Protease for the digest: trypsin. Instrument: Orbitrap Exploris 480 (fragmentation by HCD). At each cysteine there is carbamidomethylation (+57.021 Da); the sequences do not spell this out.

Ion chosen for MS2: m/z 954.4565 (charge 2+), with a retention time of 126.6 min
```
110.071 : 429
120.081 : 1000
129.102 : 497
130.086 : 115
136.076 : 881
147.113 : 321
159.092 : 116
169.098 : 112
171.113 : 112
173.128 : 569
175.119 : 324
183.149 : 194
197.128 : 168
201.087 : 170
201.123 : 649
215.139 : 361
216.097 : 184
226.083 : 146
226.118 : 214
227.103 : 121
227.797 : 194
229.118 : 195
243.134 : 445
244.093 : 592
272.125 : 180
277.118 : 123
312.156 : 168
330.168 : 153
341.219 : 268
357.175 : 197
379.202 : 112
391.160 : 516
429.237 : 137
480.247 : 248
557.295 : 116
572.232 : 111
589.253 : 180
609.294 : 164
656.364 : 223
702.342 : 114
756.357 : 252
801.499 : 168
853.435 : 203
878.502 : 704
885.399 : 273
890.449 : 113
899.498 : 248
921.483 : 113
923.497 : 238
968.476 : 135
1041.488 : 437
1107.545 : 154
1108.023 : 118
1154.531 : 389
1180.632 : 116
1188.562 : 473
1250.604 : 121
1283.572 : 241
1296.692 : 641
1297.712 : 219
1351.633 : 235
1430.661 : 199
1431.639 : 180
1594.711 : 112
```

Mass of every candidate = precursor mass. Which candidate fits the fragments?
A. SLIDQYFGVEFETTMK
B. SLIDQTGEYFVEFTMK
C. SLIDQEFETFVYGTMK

Candidate A.

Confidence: high
Peak annotations: [(120.081, "immonium F"), (136.076, "immonium Y"), (201.123, "b2"), (173.128, "a2"), (129.102, "y1-18"), (1188.562, "y10"), (1041.488, "y9"), (147.113, "y1"), (885.399, "y7"), (756.357, "y6"), (480.247, "y4"), (1351.633, "y11"), (357.175, "int. IDQ"), (609.294, "y5"), (429.237, "b4"), (557.295, "b5"), (130.086, "y1-17"), (702.342, "b6-18"), (1594.711, "y13"), (379.202, "y3")]